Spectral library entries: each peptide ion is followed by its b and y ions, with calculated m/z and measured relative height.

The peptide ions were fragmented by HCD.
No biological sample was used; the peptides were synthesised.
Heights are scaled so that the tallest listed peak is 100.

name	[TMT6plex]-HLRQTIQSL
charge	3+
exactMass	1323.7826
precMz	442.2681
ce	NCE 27
m/z | rel. int. | ion
--- | --- | ---
132.102 | 20 | y1
219.134 | 28 | y2
347.193 | 1 | y3
367.229 | 1 | b1
382.740 | 1 | b4++
433.264 | 22 | b5++
489.806 | 59 | b6++
553.835 | 100 | b7++
597.351 | 40 | b8++
978.605 | 2 | b6

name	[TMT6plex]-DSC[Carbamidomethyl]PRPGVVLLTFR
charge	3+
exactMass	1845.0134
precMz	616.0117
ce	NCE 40
m/z | rel. int. | ion
--- | --- | ---
175.119 | 100 | y1
322.187 | 9 | y2
345.197 | 50 | b1
423.210 | 25 | b5++
432.229 | 21 | b2
500.248 | 5 | b7++
536.319 | 11 | y4
549.782 | 16 | b8++
592.260 | 63 | b3
599.316 | 50 | b9++
627.888 | 11 | y11++
649.403 | 25 | y5
655.858 | 58 | b10++
707.903 | 5 | y12++
712.400 | 35 | b11++
748.472 | 21 | y6
751.419 | 66 | y13++
762.924 | 11 | b12++
836.458 | 7 | b13++
847.540 | 4 | y7
904.561 | 13 | y8
1001.614 | 64 | y9

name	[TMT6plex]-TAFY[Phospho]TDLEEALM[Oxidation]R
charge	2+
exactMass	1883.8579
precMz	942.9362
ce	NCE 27
m/z | rel. int. | ion
--- | --- | ---
175.119 | 44 | y1
322.154 | 10 | y2
331.218 | 68 | b1
402.255 | 65 | b2
435.238 | 10 | y3
506.276 | 45 | y4
549.323 | 19 | b3
635.318 | 46 | y5
764.361 | 21 | y6
877.445 | 87 | y7
1008.428 | 100 | b6
1121.512 | 18 | b7
1250.554 | 24 | b8
1379.597 | 30 | b9
1483.617 | 17 | y11
1554.655 | 21 | y12
1563.718 | 18 | b11

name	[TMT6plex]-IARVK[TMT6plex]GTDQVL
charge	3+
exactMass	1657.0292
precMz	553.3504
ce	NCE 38
m/z | rel. int. | ion
--- | --- | ---
132.102 | 26 | y1
231.170 | 16 | y2
285.700 | 5 | b3++
343.254 | 11 | b1
414.291 | 5 | b2
570.393 | 5 | b3
650.411 | 100 | b8++
658.398 | 11 | y10++
714.440 | 90 | b9++
763.975 | 11 | b10++